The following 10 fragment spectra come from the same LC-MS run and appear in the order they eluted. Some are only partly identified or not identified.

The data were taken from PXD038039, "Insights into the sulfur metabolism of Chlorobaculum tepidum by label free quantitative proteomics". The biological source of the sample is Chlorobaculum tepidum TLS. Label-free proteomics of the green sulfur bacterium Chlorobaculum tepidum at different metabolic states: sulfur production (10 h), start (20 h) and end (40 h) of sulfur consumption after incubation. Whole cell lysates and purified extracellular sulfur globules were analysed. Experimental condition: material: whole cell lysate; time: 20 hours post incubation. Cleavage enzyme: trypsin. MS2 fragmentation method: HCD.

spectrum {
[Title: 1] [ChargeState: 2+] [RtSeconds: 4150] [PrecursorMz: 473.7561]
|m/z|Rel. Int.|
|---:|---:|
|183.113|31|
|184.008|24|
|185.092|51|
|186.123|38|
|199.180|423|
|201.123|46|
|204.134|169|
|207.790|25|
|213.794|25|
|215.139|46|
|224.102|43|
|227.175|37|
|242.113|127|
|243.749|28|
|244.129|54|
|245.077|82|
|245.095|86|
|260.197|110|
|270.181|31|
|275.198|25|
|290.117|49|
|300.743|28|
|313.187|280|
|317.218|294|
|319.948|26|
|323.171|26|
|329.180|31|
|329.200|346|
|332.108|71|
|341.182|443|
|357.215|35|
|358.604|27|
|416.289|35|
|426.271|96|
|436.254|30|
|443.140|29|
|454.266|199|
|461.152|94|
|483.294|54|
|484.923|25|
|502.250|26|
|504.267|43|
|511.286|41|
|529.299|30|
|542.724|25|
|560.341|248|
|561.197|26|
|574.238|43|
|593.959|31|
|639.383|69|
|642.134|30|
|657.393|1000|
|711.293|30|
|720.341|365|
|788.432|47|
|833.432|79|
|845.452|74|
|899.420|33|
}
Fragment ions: 186.12 y2-H2O; 204.13 y2; 224.10 int(PSG-H2O); 242.11 int(PSG); 244.13 int(SGV); 270.18 int(GVI); 290.12 b3; 317.22 y3; 329.20 y7++; 341.18 int(PSGV); 357.22 int(SGVI); 416.29 y4; 454.27 int(PSGVI); 511.29 int(PSGVIG); 560.34 y6; 639.38 y7-H2O; 657.39 y7; 788.43 y8; 845.45 y9
Leading candidate: TGMPSGVIGK [near certain]
PTMs: none
Formula: C40H71N11O13S
Mass error: +2.4 ppm
Bond coverage: 7 of 9
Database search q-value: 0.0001

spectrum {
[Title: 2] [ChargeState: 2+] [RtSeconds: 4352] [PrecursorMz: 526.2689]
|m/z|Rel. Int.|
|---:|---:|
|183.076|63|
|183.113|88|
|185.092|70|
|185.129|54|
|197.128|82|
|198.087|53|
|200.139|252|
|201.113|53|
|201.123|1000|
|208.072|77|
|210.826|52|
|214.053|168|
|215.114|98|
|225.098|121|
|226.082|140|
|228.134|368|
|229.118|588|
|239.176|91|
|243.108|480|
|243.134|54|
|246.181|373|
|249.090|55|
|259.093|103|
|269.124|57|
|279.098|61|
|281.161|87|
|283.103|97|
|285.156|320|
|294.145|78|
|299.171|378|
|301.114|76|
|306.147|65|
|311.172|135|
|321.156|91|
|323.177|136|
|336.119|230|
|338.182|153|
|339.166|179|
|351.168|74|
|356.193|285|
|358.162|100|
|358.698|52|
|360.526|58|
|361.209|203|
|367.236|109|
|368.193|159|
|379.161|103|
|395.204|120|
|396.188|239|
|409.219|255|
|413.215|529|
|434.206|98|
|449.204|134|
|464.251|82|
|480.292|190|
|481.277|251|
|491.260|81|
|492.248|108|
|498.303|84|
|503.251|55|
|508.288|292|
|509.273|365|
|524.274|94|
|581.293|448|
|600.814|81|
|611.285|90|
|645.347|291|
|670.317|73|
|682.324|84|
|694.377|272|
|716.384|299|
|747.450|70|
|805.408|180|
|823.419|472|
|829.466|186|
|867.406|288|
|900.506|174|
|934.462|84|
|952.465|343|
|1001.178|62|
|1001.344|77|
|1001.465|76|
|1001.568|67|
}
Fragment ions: 201.12 a2; 229.12 b2; 246.18 y2; 336.12 int(GYD); 358.16 b3; 361.21 y3; 449.20 int(LGYD); 524.27 y4; 581.29 y5; 694.38 y6; 805.41 y7-H2O; 823.42 y7; 952.47 y8
Leading candidate: VEELGYDVK [near certain]
PTMs: none
Formula: C47H74N10O17
Mass error: -0.1 ppm
Bond coverage: 7 of 8
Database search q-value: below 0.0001
Another precursor seems to contribute: TM(ox)EGNEALAHVAYR, charge 3, m/z 526.58; its peaks: 249.09 b2; 338.18 y2; 409.22 y3; 508.29 y4; 645.35 y5; 716.38 y6; 829.47 y7; 900.51 y8

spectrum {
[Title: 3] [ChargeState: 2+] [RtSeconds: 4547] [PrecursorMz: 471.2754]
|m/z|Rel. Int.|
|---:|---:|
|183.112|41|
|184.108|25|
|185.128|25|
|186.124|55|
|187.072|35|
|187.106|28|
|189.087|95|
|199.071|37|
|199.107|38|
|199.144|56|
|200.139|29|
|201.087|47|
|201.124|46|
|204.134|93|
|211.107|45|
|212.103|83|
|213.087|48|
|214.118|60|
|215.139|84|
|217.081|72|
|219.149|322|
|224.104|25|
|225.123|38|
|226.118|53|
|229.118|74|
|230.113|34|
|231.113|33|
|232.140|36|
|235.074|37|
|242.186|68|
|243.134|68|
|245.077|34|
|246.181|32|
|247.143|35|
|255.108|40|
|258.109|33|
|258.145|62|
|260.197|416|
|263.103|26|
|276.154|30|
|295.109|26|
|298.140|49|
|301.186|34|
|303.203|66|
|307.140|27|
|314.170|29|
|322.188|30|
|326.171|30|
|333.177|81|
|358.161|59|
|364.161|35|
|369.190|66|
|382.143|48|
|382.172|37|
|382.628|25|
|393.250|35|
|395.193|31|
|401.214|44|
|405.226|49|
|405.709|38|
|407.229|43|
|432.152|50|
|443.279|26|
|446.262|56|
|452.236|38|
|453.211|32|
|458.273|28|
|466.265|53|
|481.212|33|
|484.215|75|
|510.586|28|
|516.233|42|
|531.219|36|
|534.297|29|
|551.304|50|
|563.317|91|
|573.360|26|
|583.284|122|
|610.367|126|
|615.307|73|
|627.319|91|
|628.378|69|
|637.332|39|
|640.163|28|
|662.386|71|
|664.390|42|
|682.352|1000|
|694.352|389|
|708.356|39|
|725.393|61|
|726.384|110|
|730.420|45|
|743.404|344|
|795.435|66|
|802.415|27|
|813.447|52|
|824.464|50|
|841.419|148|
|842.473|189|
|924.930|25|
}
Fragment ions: 213.09 b2; 242.19 y2-H2O; 260.20 y2; 314.17 int(EAL); 369.19 b3; 573.36 y5; 682.35 b6; 795.44 b7
Leading candidate: (pyro)-QTREALIK [very likely]
PTMs: cyclisation to pyroglutamate on the N-terminus
Formula: C41H72N12O13
Mass error: +2.2 ppm
Bond coverage: 4 of 7
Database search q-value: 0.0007
Another precursor seems to contribute: VFGGNYGVK, charge 2, m/z 470.75; its peaks: 246.18 y2; 247.14 b2; 303.20 y3; 466.27 y4; 637.33 y6; 694.35 y7; 841.42 y8

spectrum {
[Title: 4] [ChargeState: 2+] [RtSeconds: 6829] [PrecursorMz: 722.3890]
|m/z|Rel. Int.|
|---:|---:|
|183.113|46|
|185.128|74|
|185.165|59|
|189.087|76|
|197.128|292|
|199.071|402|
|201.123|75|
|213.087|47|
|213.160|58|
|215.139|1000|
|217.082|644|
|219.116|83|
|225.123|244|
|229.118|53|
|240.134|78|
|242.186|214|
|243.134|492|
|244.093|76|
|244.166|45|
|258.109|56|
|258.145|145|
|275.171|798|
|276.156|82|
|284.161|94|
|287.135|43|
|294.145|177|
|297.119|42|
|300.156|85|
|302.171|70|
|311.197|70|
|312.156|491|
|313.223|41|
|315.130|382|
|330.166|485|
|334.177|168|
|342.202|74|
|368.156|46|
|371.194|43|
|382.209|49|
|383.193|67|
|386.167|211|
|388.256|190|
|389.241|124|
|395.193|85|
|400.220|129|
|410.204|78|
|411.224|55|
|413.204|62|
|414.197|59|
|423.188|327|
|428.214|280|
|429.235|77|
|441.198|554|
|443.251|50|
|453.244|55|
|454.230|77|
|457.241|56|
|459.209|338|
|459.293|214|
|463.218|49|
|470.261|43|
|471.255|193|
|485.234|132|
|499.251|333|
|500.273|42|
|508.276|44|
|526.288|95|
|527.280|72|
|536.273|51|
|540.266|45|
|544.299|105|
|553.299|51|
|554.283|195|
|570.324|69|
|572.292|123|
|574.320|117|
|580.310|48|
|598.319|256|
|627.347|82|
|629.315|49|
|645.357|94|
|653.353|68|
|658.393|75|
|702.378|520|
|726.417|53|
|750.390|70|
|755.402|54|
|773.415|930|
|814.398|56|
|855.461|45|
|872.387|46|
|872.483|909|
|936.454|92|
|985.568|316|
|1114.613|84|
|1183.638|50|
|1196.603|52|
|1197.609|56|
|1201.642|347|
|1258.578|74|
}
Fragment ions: 183.11 int(LS-H2O); 185.13 int(AL); 185.17 int(IV-CO); 189.09 int(SE-CO); 199.07 int(SE-H2O); 201.12 int(LS); 213.16 int(IV); 215.14 a2; 217.08 int(SE); 225.12 b2-H2O; 242.19 int(LK); 243.13 b2; 244.09 int(GAD); 258.11 int(ADA); 258.15 y2-NH3; 275.17 y2; 300.16 int(DAL); 302.17 a3; 312.16 b3-H2O; 313.22 int(ALK); 315.13 int(AGAD); 330.17 b3; 342.20 int(EIV); 371.19 int(ADAL); 388.26 y3; 429.24 int(SEIV); 441.20 b4-H2O; 443.25 int(LSEI); 459.21 b4; 459.29 y4; 544.30 a5; 554.28 b5-H2O; 572.29 b5; 574.32 y5; 627.35 y6-H2O; 645.36 y6; 653.35 b6-H2O; 702.38 y7; 755.40 y8-H2O; 773.42 y8; 855.46 y9-NH3; 872.48 y9; 985.57 y10; 1114.61 y11; 1183.64 y12-H2O; 1201.64 y12
Leading candidate: ELSEIVAGADALKQ [near certain]
PTMs: none
Formula: C62H106N16O23
Mass error: +1.2 ppm
Bond coverage: 11 of 13
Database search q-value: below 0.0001

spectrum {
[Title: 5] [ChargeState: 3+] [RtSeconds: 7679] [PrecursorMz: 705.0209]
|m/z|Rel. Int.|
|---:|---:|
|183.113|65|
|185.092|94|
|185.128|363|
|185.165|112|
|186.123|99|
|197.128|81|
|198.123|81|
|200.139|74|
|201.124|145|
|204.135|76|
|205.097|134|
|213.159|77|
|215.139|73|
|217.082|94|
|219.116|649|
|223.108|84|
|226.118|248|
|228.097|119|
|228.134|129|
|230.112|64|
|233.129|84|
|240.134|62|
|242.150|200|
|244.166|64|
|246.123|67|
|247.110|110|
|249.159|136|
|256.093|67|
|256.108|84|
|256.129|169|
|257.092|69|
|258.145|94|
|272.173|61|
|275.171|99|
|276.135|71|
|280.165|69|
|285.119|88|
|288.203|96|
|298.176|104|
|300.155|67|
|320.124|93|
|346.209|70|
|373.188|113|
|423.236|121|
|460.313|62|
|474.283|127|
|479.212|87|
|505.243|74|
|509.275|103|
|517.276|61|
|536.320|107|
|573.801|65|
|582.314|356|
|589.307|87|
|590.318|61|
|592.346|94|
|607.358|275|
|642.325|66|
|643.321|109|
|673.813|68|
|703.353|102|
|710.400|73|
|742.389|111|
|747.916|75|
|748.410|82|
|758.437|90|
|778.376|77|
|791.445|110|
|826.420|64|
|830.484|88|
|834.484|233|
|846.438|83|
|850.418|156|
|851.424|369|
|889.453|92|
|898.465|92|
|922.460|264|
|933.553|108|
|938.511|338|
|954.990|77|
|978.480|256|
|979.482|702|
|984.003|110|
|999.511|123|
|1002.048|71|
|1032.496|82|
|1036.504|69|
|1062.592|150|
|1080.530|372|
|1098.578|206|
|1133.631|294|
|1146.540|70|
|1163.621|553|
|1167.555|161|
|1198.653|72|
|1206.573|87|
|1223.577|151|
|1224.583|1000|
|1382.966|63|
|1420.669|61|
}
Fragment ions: 205.10 b2; 320.12 b3; 423.24 y3; 536.32 y4; 607.36 y5; 710.40 y13++; 834.48 y7; 933.55 y8; 954.99 y18++; 1062.59 y9; 1133.63 y10
Leading candidate: FGDSATDTGKAEVQVALFTR [very likely]
PTMs: none
Formula: C92H145N25O32
Mass error: -3.7 ppm
Bond coverage: 10 of 19
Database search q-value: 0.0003
Another precursor seems to contribute: AIGSTGAFNDWIR, charge 2, m/z 704.35; its peaks: 185.13 b2; 242.15 b3; 288.20 y2; 474.28 y3; 589.31 y4; 703.35 y5; 850.42 y6; 978.48 y8; 1223.58 y11

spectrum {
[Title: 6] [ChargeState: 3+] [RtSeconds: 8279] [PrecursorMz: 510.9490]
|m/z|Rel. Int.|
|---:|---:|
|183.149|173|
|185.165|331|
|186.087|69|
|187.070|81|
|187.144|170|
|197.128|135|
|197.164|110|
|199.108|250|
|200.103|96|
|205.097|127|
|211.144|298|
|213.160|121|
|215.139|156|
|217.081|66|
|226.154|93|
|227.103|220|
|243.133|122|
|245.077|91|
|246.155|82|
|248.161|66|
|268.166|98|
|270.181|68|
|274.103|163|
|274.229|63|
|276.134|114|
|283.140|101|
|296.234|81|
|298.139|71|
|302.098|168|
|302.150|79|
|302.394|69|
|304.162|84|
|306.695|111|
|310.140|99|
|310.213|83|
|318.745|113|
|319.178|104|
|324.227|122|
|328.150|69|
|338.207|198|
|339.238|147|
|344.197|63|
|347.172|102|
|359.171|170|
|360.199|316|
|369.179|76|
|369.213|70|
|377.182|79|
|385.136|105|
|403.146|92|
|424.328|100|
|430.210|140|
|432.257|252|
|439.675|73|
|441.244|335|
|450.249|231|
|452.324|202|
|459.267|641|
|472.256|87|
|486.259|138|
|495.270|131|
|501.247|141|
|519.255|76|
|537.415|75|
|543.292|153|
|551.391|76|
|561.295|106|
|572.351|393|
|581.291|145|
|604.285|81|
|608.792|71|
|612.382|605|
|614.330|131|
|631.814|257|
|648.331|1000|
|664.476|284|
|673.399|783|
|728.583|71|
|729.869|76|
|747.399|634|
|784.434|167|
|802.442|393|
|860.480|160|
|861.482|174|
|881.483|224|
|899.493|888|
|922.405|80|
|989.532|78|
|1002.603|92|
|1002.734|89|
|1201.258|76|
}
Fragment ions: 200.10 b3; 246.16 y2; 276.13 int(AGF); 310.14 int(PET-H2O); 319.18 a4; 328.15 int(PET); 347.17 b4; 360.20 y3; 377.18 int(GFAT); 441.24 y8-H2O++; 450.25 y8++; 459.27 y4; 501.25 b6-H2O; 519.26 b6; 572.35 y5; 614.33 b7-H2O; 673.40 y6; 784.43 y7-H2O; 802.44 y7; 881.48 y8-H2O; 899.49 y8
Leading candidate: AAGFATLPETLVNAR [near certain]
PTMs: none
Formula: C68H111N19O21
Mass error: +3.2 ppm
Bond coverage: 10 of 14
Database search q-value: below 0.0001
Another precursor seems to contribute: VLKPLLLTGDELVSEKER, charge 4, m/z 510.55; its peaks: 213.16 b2; 304.16 y2; 432.26 y3; 551.39 b5; 561.30 y4; 648.33 y5; 664.48 b6; 747.40 y6; 860.48 y7; 989.53 y8

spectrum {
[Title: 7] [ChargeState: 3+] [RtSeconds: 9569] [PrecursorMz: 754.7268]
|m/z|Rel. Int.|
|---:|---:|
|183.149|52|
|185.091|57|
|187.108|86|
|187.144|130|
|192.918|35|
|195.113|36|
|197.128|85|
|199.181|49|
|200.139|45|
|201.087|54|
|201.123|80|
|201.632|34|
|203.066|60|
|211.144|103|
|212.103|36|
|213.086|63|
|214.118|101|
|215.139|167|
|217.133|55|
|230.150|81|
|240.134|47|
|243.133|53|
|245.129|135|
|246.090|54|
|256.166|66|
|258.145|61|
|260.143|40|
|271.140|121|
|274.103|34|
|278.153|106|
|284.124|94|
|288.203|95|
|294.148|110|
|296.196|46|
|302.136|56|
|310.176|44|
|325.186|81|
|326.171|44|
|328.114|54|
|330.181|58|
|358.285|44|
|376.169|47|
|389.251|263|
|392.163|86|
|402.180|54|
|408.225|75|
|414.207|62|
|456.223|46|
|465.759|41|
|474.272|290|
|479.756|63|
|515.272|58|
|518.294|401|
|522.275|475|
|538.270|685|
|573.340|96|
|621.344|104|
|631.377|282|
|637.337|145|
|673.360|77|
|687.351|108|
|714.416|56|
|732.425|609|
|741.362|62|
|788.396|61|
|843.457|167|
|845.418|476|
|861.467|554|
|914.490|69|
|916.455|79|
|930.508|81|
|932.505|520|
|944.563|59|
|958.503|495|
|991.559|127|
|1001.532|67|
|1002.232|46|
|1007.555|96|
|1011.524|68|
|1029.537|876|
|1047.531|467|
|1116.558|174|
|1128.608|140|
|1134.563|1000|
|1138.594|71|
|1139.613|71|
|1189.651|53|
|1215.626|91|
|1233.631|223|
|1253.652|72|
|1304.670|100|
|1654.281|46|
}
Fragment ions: 187.11 int(VS); 187.14 int(IT-CO); 197.13 int(IT-H2O); 201.09 int(AE); 203.07 int(SD); 215.14 int(IT); 240.13 int(AVS-H2O); 243.13 int(EI); 258.15 int(AVS); 260.14 b2; 274.10 int(SDA); 284.12 int(VSD-H2O); 288.20 y2; 302.14 int(VSD); 389.25 y3; 414.21 b8-H2O++; 479.76 b9++; 515.27 b10++; 518.29 y4; 631.38 y5; 687.35 b6; 714.42 y6-H2O; 732.43 y6; 788.40 b7; 843.46 y7-H2O; 845.42 b8; 861.47 y7; 914.49 y8-H2O; 930.51 a9; 932.51 y8; 958.50 b9; 1011.52 b10-H2O; 1029.54 b10; 1047.53 y9; 1116.56 y10-H2O; 1128.61 b11; 1134.56 y10; 1233.63 y11; 1304.67 y12
Leading candidate: KMGQEITGIAVSDAETLETIR [near certain]
PTMs: none
Formula: C95H164N26O35S
Mass error: +0.6 ppm
Bond coverage: 15 of 20
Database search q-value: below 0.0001
Another precursor seems to contribute: VGVNM(ox)GSLIVPFMK, charge 2, m/z 754.40; its peaks: 256.17 b3; 278.15 y2; 522.28 y4; 621.34 y5; 991.56 y9; 1138.59 y10

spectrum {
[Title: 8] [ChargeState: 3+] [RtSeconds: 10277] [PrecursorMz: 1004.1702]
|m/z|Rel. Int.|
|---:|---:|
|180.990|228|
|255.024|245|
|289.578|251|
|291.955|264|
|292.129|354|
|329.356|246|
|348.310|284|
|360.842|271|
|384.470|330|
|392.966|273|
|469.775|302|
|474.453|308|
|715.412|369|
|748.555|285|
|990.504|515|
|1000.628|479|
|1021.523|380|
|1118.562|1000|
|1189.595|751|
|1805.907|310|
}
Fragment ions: 715.41 y7; 990.50 b9; 1118.56 b11; 1189.60 y13
Leading candidate: EIALGQYSQGADIIYQAAGASGMGVIEAAR [toss-up]

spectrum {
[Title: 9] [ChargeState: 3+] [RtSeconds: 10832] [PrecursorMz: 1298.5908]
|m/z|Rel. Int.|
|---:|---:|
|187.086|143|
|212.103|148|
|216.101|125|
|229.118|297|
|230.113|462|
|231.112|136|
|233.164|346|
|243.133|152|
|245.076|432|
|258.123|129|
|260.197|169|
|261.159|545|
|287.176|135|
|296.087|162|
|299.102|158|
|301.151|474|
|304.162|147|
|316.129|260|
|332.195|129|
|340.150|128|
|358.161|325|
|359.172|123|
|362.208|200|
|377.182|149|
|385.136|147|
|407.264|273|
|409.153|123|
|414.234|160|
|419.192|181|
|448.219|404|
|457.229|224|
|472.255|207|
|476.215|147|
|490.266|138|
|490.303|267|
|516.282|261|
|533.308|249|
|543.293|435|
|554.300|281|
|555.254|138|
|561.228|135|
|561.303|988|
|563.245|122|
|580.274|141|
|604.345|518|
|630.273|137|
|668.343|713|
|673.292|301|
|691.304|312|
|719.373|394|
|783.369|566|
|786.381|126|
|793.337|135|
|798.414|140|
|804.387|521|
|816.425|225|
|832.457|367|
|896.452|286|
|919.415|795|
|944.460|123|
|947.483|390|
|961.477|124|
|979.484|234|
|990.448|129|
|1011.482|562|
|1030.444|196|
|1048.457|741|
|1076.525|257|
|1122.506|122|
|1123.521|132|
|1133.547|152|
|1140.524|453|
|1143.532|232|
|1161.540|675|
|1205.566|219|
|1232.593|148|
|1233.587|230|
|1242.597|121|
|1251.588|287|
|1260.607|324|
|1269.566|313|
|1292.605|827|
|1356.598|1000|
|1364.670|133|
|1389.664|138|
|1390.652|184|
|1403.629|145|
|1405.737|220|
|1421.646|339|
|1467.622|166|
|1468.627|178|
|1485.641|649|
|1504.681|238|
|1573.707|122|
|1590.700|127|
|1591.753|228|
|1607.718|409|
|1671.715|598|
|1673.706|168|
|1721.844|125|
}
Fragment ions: 212.10 int(TQ-H2O); 229.12 int(ID); 230.11 int(TQ); 233.16 a2; 243.13 int(EL); 245.08 int(DE); 258.12 int(AW); 260.20 y2; 261.16 b2; 301.15 int(TQA); 316.13 int(WE); 340.15 int(IDE-H2O); 358.16 int(IDE); 359.17 int(FTQ-H2O); 362.21 b3; 377.18 int(FTQ); 407.26 y3; 409.15 int(NM(ox)F); 419.19 int(PGTY); 448.22 int(FTQA); 457.23 int(DELV); 472.26 b4-H2O; 476.22 int(PGTYG); 490.27 b4; 490.30 y4-CH4SO; 533.31 a5; 543.29 b5-H2O; 554.30 y4; 561.30 b5; 563.25 int(PGTYGS); 604.35 y5-CH4SO; 668.34 y5; 719.37 y6-CH4SO; 783.37 y6; 798.41 b8-H2O; 816.43 b8; 832.46 y7-CH4SO; 896.45 y7; 947.48 y8-CH4SO; 961.48 b9-H2O; 979.48 b9; 1011.48 y8; 1076.53 y9-CH4SO; 1122.51 y9-H2O; 1140.52 y9; 1205.57 y10-CH4SO; 1233.59 b12-H2O; 1269.57 y10; 1292.61 y11-CH4SO; 1356.60 y11; 1421.65 y12-CH4SO; 1467.62 y12-H2O; 1468.63 y12-NH3; 1485.64 y12; 1607.72 y13-CH4SO; 1671.72 y13; 1721.84 b16
Leading candidate: LFTQAPGTYGSQIDELVEDSAWESEEDLDNM(ox)FIK [near certain]
PTMs: oxidation on M31
Formula: C171H253N39O63S
Mass error: -0.2 ppm
Bond coverage: 19 of 33
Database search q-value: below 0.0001

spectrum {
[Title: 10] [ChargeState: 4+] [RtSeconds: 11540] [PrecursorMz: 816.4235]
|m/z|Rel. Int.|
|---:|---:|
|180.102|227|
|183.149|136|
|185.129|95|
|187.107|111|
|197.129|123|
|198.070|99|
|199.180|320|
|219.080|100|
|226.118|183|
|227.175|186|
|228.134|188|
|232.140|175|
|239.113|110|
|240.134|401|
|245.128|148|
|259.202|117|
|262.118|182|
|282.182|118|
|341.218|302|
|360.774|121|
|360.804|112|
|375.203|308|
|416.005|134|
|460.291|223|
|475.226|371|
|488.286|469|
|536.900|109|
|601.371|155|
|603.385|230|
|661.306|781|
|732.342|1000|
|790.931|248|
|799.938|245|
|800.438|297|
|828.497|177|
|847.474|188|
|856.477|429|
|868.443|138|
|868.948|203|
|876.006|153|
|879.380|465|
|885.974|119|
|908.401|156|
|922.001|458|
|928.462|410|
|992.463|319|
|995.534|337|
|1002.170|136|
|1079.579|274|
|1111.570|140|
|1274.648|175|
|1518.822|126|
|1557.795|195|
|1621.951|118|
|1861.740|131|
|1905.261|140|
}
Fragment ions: 185.13 int(AI); 199.18 a2; 219.08 int(M(ox)A); 227.18 b2; 228.13 int(IN); 232.14 y2; 239.11 int(HT); 245.13 int(FP); 262.12 int(NF); 282.18 int(PAI); 341.22 b3; 375.20 int(INF); 460.29 a4; 475.23 y4; 488.29 b4; 601.37 b5; 661.31 y5; 732.34 y6; 790.93 b14-H2O++; 799.94 b14++; 800.44 b14++ isotope; 847.47 b15-H2O++; 856.48 b15++; 879.38 y7; 922.00 b16++; 928.46 y8-CH4SO; 992.46 y8; 995.53 b17++; 1079.58 b19++
Leading candidate: IINFIGKDNVVFHTLMFPAILM(ox)AWNEGR [very likely]
PTMs: oxidation on M22
Formula: C152H232N38O38S2
Mass error: -5.6 ppm
Bond coverage: 15 of 27
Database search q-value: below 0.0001